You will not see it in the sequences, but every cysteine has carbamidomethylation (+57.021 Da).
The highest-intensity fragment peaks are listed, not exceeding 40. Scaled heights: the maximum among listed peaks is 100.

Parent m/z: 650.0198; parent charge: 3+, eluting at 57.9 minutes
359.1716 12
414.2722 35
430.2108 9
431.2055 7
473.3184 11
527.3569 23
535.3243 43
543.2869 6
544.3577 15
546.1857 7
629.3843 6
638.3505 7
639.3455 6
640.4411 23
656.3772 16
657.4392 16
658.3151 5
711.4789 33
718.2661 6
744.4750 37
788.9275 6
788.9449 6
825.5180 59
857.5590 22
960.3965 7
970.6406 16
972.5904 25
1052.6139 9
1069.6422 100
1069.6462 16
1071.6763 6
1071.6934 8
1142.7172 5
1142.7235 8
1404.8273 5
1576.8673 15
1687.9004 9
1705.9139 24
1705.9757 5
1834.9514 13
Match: LEEGDFDATILSLAGIKR (confidence 0.99)
Formula: C86H142N22O29; Calculated mass: 1947.0313 Da; Explained intensity: 32%; Bond coverage: 13 of 17; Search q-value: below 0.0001; Observed mass: 1947.038 Da; Stretches of unproven order: G4-D5, G15-R18
Marked peaks: [(744.48, "y7"), (1705.91, "y16"), (857.56, "y8"), (970.64, "y9"), (657.44, "y6"), (1576.87, "y15"), (544.36, "y5"), (1834.95, "y17"), (473.32, "y4"), (1687.90, "y16-H2O"), (1142.72, "y11"), (1071.69, "y10"), (960.40, "b9-H2O"), (788.94, "y15 2+"), (629.38, "y12 2+"), (1404.83, "y13")]
Probably co-isolated: DLPFNAILPVAK [z=2] - y4 414.27, y5 527.36, y6 640.44, y7 711.48, y8 825.52, y9 972.59, y10 1069.64

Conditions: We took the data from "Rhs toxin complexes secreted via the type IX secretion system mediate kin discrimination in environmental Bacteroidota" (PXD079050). The sample was sourced from Chryseobacterium nematophagum. Sample conditions: material: culture supernatant (secreted proteins); time: overnight culture; extract: TCA precipitation. Enzyme: trypsin. Instrument used: timsTOF HT.